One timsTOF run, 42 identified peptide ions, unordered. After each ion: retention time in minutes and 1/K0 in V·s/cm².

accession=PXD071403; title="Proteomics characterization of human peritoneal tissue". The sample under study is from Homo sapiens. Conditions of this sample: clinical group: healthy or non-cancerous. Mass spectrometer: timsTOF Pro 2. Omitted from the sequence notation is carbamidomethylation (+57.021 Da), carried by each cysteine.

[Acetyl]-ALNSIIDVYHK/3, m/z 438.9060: 44.5 min, 1/K0 0.753
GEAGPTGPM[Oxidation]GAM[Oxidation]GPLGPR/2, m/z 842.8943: 26.0 min, 1/K0 1.062
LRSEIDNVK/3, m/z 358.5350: 12.4 min, 1/K0 0.717
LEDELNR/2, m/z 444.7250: 17.0 min, 1/K0 0.784
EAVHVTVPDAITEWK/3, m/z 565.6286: 59.1 min, 1/K0 0.803
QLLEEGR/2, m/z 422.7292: 21.6 min, 1/K0 0.783
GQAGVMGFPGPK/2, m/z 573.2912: 39.5 min, 1/K0 0.885
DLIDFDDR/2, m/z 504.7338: 56.5 min, 1/K0 0.841
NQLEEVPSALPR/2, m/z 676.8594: 44.0 min, 1/K0 0.947
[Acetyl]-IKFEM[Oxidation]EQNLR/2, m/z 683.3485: 35.6 min, 1/K0 0.979
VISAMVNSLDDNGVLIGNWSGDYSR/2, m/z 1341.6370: 78.0 min, 1/K0 1.342
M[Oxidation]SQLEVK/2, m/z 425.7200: 10.9 min, 1/K0 0.782
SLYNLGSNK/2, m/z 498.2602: 28.4 min, 1/K0 0.852
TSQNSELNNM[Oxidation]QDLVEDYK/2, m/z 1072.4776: 41.1 min, 1/K0 1.194
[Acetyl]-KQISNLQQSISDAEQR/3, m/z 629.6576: 49.6 min, 1/K0 0.911
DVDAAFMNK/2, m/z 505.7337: 35.7 min, 1/K0 0.825
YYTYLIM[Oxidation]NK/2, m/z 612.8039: 41.9 min, 1/K0 0.933
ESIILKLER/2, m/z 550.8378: 48.6 min, 1/K0 0.912
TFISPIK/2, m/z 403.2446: 35.6 min, 1/K0 0.756
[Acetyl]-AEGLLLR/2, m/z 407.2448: 31.4 min, 1/K0 0.788
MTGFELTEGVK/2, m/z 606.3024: 49.6 min, 1/K0 0.920
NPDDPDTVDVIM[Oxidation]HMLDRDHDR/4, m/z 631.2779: 61.5 min, 1/K0 0.860
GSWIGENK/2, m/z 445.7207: 24.4 min, 1/K0 0.769
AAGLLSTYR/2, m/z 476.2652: 33.6 min, 1/K0 0.824
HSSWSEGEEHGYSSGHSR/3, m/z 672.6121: 9.6 min, 1/K0 0.940
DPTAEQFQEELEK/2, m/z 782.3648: 52.7 min, 1/K0 1.038
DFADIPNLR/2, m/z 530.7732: 63.9 min, 1/K0 0.857
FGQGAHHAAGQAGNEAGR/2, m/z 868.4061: 6.2 min, 1/K0 1.110
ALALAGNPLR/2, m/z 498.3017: 42.7 min, 1/K0 0.832
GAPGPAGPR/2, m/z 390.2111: 8.2 min, 1/K0 0.752
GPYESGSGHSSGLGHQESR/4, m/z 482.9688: 8.3 min, 1/K0 0.850
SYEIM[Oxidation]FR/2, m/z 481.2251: 39.9 min, 1/K0 0.836
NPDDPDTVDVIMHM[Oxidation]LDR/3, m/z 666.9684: 69.9 min, 1/K0 0.937
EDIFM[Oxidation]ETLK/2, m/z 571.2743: 53.3 min, 1/K0 0.889
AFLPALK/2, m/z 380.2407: 48.1 min, 1/K0 0.748
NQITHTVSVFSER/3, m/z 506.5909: 40.1 min, 1/K0 0.755
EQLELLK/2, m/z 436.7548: 43.0 min, 1/K0 0.804
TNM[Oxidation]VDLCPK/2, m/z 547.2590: 21.4 min, 1/K0 0.871
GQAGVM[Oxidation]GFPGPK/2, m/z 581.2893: 35.2 min, 1/K0 0.891
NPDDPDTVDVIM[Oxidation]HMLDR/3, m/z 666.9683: 73.7 min, 1/K0 0.940
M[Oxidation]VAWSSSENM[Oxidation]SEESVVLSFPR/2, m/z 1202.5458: 67.8 min, 1/K0 1.253
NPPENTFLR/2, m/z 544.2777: 31.8 min, 1/K0 0.859